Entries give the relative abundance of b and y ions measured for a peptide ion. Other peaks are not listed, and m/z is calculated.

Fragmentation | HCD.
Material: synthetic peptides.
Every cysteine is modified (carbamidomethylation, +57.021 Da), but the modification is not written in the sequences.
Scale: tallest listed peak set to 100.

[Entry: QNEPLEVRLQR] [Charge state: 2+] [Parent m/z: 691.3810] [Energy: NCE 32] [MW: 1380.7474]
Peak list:
> 175.119:41 "y(1)"
> 243.109:15 "b(2)"
> 303.178:6 "y(2)"
> 336.219:11 "y(5)^2+"
> 372.151:15 "b(3)"
> 400.741:2 "y(6)^2+"
> 416.262:11 "y(3)"
> 505.809:100 "y(8)^2+"
> 570.330:12 "y(9)^2+"
> 572.363:3 "y(4)"
> 582.288:2 "b(5)"
> 604.325:2 "b(10)^2+"
> 627.352:9 "y(10)^2+"
> 671.431:16 "y(5)"
> 711.331:5 "b(6)"
> 800.474:2 "y(6)"
> 913.558:2 "y(7)"
> 966.500:2 "b(8)"
> 1010.611:12 "y(8)"
> 1207.643:12 "b(10)"

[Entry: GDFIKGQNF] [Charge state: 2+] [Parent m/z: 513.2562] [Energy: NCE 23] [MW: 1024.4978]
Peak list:
> 166.086:63 "y(1)"
> 173.056:24 "b(2)"
> 280.129:40 "y(2)"
> 320.124:70 "b(3)"
> 427.232:76 "y(7)^2+"
> 430.717:12 "b(8)^2+"
> 433.208:35 "b(4)"
> 465.209:13 "y(4)"
> 484.745:3 "y(8)^2+"
> 561.303:6 "b(5)"
> 593.304:100 "y(5)"
> 618.325:4 "b(6)"
> 706.388:72 "y(6)"
> 746.383:52 "b(7)"
> 853.457:36 "y(7)"
> 860.426:77 "b(8)"

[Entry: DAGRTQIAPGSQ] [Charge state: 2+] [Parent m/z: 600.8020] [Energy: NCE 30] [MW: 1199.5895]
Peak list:
> 147.076:34 "y(1)"
> 234.108:15 "y(2)"
> 244.093:2 "b(3)"
> 291.130:4 "y(3)"
> 388.183:100 "y(4)"
> 400.194:1 "b(4)"
> 459.220:17 "y(5)"
> 484.251:2 "b(10)^2+"
> 527.767:2 "b(11)^2+"
> 629.300:5 "b(6)"
> 742.384:18 "b(7)"
> 813.421:100 "b(8)"
> 967.496:7 "b(10)"
> 1054.528:12 "b(11)"

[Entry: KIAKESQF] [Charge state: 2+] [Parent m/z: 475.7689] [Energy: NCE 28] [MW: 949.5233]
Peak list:
> 166.086:27 "y(1)"
> 242.186:10 "b(2)"
> 294.145:5 "y(2)"
> 313.223:12 "b(3)"
> 381.177:3 "y(3)"
> 393.229:12 "b(7)^2+"
> 441.318:4 "b(4)"
> 510.219:3 "y(4)"
> 570.361:4 "b(5)"
> 638.314:13 "y(5)"
> 709.352:100 "y(6)"
> 785.452:16 "b(7)"
> 822.436:60 "y(7)"

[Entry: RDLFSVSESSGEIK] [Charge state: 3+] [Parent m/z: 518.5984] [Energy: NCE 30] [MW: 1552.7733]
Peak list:
> 147.113:42 "y(1)"
> 260.197:23 "y(2)"
> 267.150:3 "y(5)^2+"
> 272.135:4 "b(2)"
> 310.164:6 "b(5)^2+"
> 310.666:3 "y(6)^2+"
> 359.698:8 "b(6)^2+"
> 385.219:16 "b(3)"
> 389.239:3 "y(3)"
> 403.214:9 "b(7)^2+"
> 418.703:5 "y(8)^2+"
> 446.261:15 "y(4)"
> 468.238:3 "y(9)^2+"
> 532.288:30 "b(4)"
> 533.293:30 "y(5)"
> 554.767:3 "b(10)^2+"
> 585.288:3 "y(11)^2+"
> 619.320:93 "b(5)"
> 620.325:100 "y(6)"
> 704.341:2 "b(13)^2+"
> 718.388:48 "b(6)"
> 749.368:28 "y(7)"
> 805.420:12 "b(7)"
> 836.400:73 "y(8)"
> 934.463:5 "b(8)"
> 935.468:5 "y(9)"

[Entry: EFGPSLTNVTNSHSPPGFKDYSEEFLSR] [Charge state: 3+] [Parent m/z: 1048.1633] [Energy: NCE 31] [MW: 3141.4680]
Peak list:
> 175.119:11 "y(1)"
> 277.118:3 "b(2)"
> 522.303:4 "y(4)"
> 637.307:4 "y(10)^2+"
> 651.346:5 "y(5)"
> 780.389:3 "y(6)"
> 787.878:17 "y(13)^2+"
> 836.404:100 "y(14)^2+"
> 867.421:5 "y(7)"
> 879.920:18 "y(15)^2+"
> 991.966:5 "y(17)^2+"
> 1030.484:29 "y(8)"
> 1048.987:12 "y(18)^2+"
> 1099.511:40 "y(19)^2+"
> 1145.511:20 "y(9)"
> 1149.045:16 "y(20)^2+"
> 1206.067:25 "y(21)^2+"
> 1247.590:14 "b(12)"
> 1256.591:53 "y(22)^2+"
> 1273.606:11 "y(10)"
> 1313.133:13 "y(23)^2+"
> 1356.649:13 "y(24)^2+"
> 1433.686:15 "y(26)^2+"
> 1477.696:6 "y(12)"
> 1574.749:5 "y(13)"
> 1671.801:42 "y(14)"
> 1758.833:18 "y(15)"